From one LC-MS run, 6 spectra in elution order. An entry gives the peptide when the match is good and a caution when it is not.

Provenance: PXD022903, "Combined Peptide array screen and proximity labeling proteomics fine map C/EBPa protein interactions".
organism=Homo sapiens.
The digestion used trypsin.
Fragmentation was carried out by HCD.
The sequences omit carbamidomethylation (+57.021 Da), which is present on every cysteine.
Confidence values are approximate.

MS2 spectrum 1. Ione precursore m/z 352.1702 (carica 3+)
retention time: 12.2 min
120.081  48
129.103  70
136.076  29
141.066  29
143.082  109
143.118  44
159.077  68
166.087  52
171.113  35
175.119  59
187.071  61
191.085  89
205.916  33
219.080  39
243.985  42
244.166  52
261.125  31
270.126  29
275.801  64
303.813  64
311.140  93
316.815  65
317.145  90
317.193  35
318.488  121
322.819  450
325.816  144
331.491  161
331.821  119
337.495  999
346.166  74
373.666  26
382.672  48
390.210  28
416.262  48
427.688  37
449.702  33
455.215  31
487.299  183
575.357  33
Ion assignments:
- 136.076: immonium Y
- 166.087: y3-H2O(2+)
- 175.119: y1
- 318.488: y8(3+)
- 346.166: y6(2+)
- 427.688: y7(2+)
ID: TVYNNNSSR, probability 0.30
Neutral mass: 1053.489 Da

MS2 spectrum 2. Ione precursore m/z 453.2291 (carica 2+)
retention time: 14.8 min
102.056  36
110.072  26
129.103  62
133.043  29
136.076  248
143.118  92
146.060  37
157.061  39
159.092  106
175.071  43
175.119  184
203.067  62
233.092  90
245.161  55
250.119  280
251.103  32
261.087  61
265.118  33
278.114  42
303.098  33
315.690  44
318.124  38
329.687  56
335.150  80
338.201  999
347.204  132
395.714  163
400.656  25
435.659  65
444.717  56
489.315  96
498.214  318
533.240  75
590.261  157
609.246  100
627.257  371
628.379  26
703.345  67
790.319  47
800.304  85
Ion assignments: no ion series assigned
ID: unassigned
Neutral mass: 904.444 Da

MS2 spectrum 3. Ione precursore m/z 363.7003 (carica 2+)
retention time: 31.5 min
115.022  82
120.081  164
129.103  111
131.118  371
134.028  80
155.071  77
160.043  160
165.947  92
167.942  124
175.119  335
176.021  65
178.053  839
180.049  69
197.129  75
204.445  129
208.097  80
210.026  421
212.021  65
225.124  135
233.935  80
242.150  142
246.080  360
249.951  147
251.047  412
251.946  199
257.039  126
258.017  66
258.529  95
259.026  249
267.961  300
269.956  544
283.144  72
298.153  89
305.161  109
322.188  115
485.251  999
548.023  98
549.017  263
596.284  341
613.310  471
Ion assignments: no ion series assigned
ID: unassigned
Neutral mass: 725.386 Da

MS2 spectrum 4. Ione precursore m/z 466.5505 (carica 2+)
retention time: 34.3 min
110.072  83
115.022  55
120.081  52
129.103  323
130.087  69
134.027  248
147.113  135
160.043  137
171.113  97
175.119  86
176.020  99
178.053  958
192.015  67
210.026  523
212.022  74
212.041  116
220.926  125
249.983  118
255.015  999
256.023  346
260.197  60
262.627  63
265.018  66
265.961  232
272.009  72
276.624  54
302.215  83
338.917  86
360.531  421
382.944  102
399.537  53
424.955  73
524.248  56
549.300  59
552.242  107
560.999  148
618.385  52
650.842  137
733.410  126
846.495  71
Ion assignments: no ion series assigned
ID: not identified
Neutral mass: 931.086 Da

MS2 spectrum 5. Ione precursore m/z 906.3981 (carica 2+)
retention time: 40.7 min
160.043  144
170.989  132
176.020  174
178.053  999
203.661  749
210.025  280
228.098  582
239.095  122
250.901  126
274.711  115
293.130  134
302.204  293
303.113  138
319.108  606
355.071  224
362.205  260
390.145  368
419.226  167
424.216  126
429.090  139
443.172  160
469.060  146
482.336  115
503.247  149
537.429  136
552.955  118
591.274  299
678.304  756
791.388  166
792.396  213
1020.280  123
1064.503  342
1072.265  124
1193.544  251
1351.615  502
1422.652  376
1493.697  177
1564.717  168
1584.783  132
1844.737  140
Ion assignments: no ion series assigned
ID: unidentified
Neutral mass: 1810.782 Da

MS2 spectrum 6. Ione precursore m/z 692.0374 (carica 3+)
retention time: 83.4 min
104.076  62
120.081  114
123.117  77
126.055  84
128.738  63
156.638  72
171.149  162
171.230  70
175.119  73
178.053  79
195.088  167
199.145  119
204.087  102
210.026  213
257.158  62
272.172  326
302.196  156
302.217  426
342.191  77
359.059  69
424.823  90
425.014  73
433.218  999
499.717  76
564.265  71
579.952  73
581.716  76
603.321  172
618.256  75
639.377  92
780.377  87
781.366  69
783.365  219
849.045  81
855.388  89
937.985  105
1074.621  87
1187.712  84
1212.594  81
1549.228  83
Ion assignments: no ion series assigned
ID: unassigned
Neutral mass: 2073.090 Da